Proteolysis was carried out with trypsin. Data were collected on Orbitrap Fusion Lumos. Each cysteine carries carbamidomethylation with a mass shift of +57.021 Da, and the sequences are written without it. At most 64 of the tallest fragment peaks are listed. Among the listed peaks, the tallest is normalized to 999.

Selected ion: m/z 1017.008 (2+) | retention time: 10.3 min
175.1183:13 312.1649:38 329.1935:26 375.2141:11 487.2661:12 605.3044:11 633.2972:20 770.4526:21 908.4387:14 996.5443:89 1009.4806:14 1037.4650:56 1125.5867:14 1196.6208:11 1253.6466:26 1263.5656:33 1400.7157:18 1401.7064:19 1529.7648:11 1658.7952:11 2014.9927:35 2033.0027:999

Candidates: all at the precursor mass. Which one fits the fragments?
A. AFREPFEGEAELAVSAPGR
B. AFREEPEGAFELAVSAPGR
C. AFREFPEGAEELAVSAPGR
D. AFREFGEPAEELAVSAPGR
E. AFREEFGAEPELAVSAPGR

Answer: E
Count of matched b and y ions: 8 for A, 10 for B, 8 for C, 9 for D and 15 for E.

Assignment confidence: confident
Matched peaks:
y1: 175.1183
y3: 329.1935
y5: 487.2661
y8: 770.4526
y10: 996.5443
y11: 1125.5867
y12: 1196.6208
y13: 1253.6466
y14: 1400.7157
y15: 1529.7648
y16: 1658.7952
b3: 375.2141
b5: 633.2972
b9: 1037.4650
b11: 1263.5656
y3-NH3: 312.1649
a5: 605.3044
parent: 2033.0027